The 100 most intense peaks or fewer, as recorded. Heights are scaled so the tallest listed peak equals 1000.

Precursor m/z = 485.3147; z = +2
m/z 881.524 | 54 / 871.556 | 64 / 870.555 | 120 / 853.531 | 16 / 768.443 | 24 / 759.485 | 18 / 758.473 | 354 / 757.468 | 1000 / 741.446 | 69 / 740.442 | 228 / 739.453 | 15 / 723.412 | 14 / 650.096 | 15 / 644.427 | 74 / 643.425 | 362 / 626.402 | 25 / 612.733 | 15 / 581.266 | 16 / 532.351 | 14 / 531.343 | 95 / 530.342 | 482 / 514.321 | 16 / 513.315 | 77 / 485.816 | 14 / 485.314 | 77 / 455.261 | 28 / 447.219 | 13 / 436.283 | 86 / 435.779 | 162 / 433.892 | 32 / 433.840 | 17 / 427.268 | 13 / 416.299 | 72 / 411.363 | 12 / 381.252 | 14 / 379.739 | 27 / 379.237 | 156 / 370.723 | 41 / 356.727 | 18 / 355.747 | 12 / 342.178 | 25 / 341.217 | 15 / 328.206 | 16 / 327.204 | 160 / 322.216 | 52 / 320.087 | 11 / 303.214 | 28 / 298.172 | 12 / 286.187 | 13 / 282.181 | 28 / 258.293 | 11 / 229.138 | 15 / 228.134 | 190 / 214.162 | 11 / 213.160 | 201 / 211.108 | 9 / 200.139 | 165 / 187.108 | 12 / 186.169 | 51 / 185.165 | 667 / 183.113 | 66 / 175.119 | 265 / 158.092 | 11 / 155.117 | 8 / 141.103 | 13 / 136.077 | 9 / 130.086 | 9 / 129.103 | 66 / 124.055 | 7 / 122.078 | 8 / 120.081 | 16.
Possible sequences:
  VLNINLKR	99%
Mods: none
Formula: C43H80N14O11
Calculated monoisotopic mass: 968.6131 Da
Precursor mass error: +1.8 ppm
Protein match: Pyrin and HIN domain-containing protein 1 (PYHIN1, Q6K0P9)
Protein's organism: Homo sapiens
Precursor neutral mass: 968.615 Da
Matched peaks: 175.119 -> y_1+, 303.214 -> y_2+, 416.299 -> y_3+, 530.342 -> y_4+, 643.425 -> y_5+, 322.216 -> y_5++, 757.468 -> y_6+, 379.237 -> y_6++, 870.555 -> y_7+, 435.779 -> y_7++, 213.160 -> b_2+, 327.204 -> b_3+, 158.092 -> y_1-NH3+, 286.187 -> y_2-NH3+, 513.315 -> y_4-NH3+, 626.402 -> y_5-NH3+, 740.442 -> y_6-NH3+, 370.723 -> y_6-NH3++, 853.531 -> y_7-NH3+, 427.268 -> y_7-NH3++, 185.165 -> a_2+, 485.314 -> precursor++, 200.139 -> int(LN-CO), 228.134 -> int(LN), 341.217 -> int(LNI), 342.178 -> int(NIN), 455.261 -> int(LNIN), 186.169 -> a_2+ iso1, 214.162 -> b_2+ iso1, 229.138 -> int(LN) iso1, 328.206 -> b_3+ iso1, 379.739 -> y_6++ iso1, 436.283 -> y_7++ iso1, 485.816 -> precursor++ iso1, 514.321 -> y_4-NH3+ iso1, 531.343 -> y_4+ iso1, 532.351 -> y_4+ iso2, 644.427 -> y_5+ iso1, 741.446 -> y_6-NH3+ iso1, 758.473 -> y_6+ iso1, 871.556 -> y_7+ iso1

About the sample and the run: Sample: Homo sapiens. The digesting enzyme was trypsin. Fragment ions were generated by HCD.